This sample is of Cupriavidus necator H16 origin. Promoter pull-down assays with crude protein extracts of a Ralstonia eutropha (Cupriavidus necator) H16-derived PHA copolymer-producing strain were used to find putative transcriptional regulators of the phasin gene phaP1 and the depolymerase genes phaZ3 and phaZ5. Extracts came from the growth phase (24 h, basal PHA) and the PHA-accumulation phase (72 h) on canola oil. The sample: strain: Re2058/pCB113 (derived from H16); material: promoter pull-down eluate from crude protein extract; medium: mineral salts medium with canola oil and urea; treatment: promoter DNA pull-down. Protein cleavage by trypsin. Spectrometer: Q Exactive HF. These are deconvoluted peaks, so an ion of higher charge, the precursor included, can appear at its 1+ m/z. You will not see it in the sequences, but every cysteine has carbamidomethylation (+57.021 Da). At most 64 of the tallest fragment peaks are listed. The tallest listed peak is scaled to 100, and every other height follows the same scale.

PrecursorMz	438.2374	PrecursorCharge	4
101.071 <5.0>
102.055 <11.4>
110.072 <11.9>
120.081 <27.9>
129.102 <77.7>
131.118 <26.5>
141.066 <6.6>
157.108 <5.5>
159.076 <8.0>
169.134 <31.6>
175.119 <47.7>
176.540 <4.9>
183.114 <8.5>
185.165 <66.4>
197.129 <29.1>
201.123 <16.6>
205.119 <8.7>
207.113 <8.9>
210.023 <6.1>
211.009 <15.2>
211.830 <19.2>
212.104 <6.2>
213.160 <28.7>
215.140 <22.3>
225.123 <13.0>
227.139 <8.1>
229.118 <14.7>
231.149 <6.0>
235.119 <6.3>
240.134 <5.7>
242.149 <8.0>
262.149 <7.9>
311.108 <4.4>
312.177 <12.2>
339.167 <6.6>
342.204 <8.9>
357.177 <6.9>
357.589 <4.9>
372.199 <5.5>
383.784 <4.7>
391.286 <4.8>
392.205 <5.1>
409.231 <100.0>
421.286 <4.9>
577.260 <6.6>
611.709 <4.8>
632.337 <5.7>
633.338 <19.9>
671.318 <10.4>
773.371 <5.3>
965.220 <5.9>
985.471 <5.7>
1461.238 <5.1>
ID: IVELNPVGEKFDPHR (99%)
PTMs: none; Monoisotopic mass: 1748.9210 Da; Mass error: -0.3 ppm; Intensity explained: 58%; Cleavages seen: 7 of 14; From protein: Protein GrpE (grpE, Q0KCJ3); Order taken from the database: I1-V2, L4-V7, G8-K10, F11-D12
What each peak is:
- immonium E, 102.055
- immonium H, 110.072
- immonium F, 120.081
- y1-18, 157.108
- internal PV-28, 169.134
- y1, 175.119
- a2, 185.165
- internal PV, 197.129
- internal VE-28, 201.123
- y3^2, 205.119
- internal NP, 212.104
- b2, 213.160
- internal VE, 229.118
- internal PH, 235.119
- y2, 312.177
- internal ELN-18, 339.167
- b3, 342.204
- internal ELN, 357.177
- y3-17, 392.205
- y3, 409.231
- y5, 671.318
- y8, 985.471